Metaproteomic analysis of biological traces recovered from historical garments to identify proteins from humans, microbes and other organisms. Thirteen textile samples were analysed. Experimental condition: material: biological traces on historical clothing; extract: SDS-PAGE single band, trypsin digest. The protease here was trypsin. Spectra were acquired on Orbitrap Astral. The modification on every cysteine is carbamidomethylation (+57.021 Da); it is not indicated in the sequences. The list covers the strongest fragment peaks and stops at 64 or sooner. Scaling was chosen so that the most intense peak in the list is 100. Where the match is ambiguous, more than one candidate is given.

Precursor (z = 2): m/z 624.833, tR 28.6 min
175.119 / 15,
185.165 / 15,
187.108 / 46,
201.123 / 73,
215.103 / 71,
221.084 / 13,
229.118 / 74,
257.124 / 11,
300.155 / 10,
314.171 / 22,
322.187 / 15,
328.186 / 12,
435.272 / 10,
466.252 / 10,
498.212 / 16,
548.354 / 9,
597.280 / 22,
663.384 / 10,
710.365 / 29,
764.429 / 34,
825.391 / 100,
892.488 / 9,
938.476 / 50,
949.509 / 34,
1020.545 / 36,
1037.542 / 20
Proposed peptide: DLAGQTDLLFR (near certain, 99%)
Chemical formula: C55H89N15O18; Calculated monoisotopic mass: 1247.6510 Da; Intensity explained: 46%
Peak labels:
175.119 / 15 [y1+],
185.165 / 15 [unknown],
187.108 / 46 [unknown],
201.123 / 73 [a2+],
215.103 / 71 [unknown],
221.084 / 13 [unknown],
229.118 / 74 [b2+],
257.124 / 11 [internal-AGQ],
300.155 / 10 [b3+],
314.171 / 22 [unknown],
322.187 / 15 [y2+],
328.186 / 12 [unknown],
435.272 / 10 [y3+],
466.252 / 10 [y8-H2O++],
498.212 / 16 [unknown],
548.354 / 9 [y4+],
597.280 / 22 [unknown],
663.384 / 10 [y5+],
710.365 / 29 [unknown],
764.429 / 34 [y6+],
825.391 / 100 [unknown],
892.488 / 9 [y7+],
938.476 / 50 [unknown],
949.509 / 34 [y8+],
1020.545 / 36 [y9+],
1037.542 / 20 [unknown]